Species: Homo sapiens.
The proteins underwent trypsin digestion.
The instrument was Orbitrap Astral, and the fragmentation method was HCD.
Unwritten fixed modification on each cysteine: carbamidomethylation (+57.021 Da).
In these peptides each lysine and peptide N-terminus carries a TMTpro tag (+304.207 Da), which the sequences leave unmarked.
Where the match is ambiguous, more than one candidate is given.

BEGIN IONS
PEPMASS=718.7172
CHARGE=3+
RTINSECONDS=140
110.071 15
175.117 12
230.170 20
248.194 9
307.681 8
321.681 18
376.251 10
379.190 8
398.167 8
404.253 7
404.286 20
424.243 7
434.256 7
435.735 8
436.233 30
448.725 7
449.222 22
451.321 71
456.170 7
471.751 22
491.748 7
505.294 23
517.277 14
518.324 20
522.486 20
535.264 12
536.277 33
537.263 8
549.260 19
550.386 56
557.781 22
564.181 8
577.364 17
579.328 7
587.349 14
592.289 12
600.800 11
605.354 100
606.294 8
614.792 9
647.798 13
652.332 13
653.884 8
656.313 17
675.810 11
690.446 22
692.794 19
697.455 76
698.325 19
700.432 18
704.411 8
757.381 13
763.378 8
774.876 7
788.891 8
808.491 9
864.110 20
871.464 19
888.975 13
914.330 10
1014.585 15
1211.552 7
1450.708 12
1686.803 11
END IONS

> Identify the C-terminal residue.
Lysine (K)

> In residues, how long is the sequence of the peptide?
It has 13 residues.

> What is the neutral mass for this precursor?
The neutral mass is 2153.130 Da, from (m/z − 1.00728) × 3.

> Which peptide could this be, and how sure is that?
EAHDR[Deamidated]AENTQFVK
Confidence: probable, 85%
Competing matches: EAHDRAEN[Deamidated]TQFVK (outside chance, 5%)
Same sequence; the site is what is uncertain.

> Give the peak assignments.
110.07	immonium H
321.68	b3 2+
379.19	b4 2+
434.26	b1
448.73	b5-H2O 2+
449.22	b5-NH3 2+
451.32	y1
505.29	b2
549.26	b7-NH3 2+
550.39	y2
557.78	b7 2+
606.29	b8-NH3 2+
614.79	b8 2+
656.31	b9-H2O 2+
697.46	y3
757.38	b4
808.49	y4-NH3
1211.55	b8-NH3
1686.80	b12-NH3

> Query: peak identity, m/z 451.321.
Ion: y1. m/z: 451.321. Corresponds to the last residue (K), charge 1+.

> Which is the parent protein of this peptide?
Heme oxygenase 2 (HMOX2, P30519), residues 43 to 55.

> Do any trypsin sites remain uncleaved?
Zero.

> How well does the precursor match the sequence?
Error -3.0 ppm vs. calculated m/z 718.7194.